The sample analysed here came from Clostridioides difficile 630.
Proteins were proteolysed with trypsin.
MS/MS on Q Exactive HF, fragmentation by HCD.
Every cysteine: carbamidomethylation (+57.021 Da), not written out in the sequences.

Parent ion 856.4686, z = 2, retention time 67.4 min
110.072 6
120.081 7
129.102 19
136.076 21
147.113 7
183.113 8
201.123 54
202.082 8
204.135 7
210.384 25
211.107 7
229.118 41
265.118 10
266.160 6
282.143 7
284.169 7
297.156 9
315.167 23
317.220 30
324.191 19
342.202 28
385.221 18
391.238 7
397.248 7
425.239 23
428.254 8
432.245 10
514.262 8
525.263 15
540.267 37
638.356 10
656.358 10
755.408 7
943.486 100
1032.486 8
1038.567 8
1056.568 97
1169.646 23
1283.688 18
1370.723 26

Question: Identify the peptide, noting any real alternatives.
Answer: EVLSNIISTQIETHK
Estimated confidence: near certain
Also possible: none found

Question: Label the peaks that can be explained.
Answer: 943.486 -> y(8), 1056.568 -> y(9), 201.123 -> a(2), 229.118 -> b(2), 342.202 -> b(3), 1370.723 -> y(12), 315.167 -> int(LSN), 1169.646 -> y(10), 324.191 -> b(3)-H2O, 129.102 -> y(1)-H2O, 385.221 -> y(3), 1283.688 -> y(11), 525.263 -> b(5)-H2O, 656.358 -> b(6), 638.356 -> b(6)-H2O, 297.156 -> int(LSN-H2O), 514.262 -> y(4), 1038.567 -> y(9)-H2O, 202.082 -> int(SN), 428.254 -> int(LSNI), 147.113 -> y(1), 284.169 -> y(2), 755.408 -> y(6), 211.107 -> b(2)-H2O, 110.072 -> Imm-H, 266.160 -> y(2)-H2O

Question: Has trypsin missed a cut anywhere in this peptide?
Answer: No missed sites.

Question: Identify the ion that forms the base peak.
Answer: mz=943.486; ion=y(8); description=the last 8 residues (STQIETHK), charge 1+

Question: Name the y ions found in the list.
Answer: y1, y2, y3, y4, y6, y8, y9, y10, y11 and y12.